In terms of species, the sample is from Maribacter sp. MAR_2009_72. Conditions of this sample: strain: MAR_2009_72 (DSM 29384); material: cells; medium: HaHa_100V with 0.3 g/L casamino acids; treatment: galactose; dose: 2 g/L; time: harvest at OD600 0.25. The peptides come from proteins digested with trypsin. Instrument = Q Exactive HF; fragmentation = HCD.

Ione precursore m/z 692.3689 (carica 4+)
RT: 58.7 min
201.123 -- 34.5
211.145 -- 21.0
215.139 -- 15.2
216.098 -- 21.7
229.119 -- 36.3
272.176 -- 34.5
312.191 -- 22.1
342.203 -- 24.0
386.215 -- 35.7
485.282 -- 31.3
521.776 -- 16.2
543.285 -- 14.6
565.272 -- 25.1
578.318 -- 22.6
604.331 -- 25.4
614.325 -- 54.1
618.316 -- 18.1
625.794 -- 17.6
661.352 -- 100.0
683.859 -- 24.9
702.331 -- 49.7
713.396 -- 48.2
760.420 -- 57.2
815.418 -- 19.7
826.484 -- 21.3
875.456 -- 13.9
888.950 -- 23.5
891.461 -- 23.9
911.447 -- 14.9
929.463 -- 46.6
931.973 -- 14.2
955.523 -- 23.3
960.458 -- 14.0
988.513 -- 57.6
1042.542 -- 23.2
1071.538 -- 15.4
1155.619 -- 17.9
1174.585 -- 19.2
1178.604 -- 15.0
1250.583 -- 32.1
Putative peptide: VTPITLTSADQFRPGPPPMVGSEQLK
Posterior probability: 90%
Mods: none; Theoretical neutral mass: 2765.4422 Da; Precursor error: +1.6 ppm; Bond coverage: 9 of 25; Measured neutral mass: 2765.446 Da; Stretches of unproven order: V1-T2, P3-I4, T5-L6, T7-P16, S22-K26
What each peak is:
201.123 -- 34.5 [b2]
211.145 -- 21.0 [?]
215.139 -- 15.2 [?]
216.098 -- 21.7 [?]
229.119 -- 36.3 [?]
272.176 -- 34.5 [?]
312.191 -- 22.1 [internal TPI]
342.203 -- 24.0 [?]
386.215 -- 35.7 [?]
485.282 -- 31.3 [?]
521.776 -- 16.2 [?]
543.285 -- 14.6 [y10++]
565.272 -- 25.1 [?]
578.318 -- 22.6 [?]
604.331 -- 25.4 [y5]
614.325 -- 54.1 [?]
618.316 -- 18.1 [?]
625.794 -- 17.6 [?]
661.352 -- 100.0 [y6]
683.859 -- 24.9 [?]
702.331 -- 49.7 [?]
713.396 -- 48.2 [?]
760.420 -- 57.2 [y7]
815.418 -- 19.7 [?]
826.484 -- 21.3 [?]
875.456 -- 13.9 [y16-H2O++]
888.950 -- 23.5 [?]
891.461 -- 23.9 [y8]
911.447 -- 14.9 [?]
929.463 -- 46.6 [?]
931.973 -- 14.2 [?]
955.523 -- 23.3 [?]
960.458 -- 14.0 [?]
988.513 -- 57.6 [y9]
1042.542 -- 23.2 [?]
1071.538 -- 15.4 [y20++]
1155.619 -- 17.9 [?]
1174.585 -- 19.2 [?]
1178.604 -- 15.0 [y22++]
1250.583 -- 32.1 [?]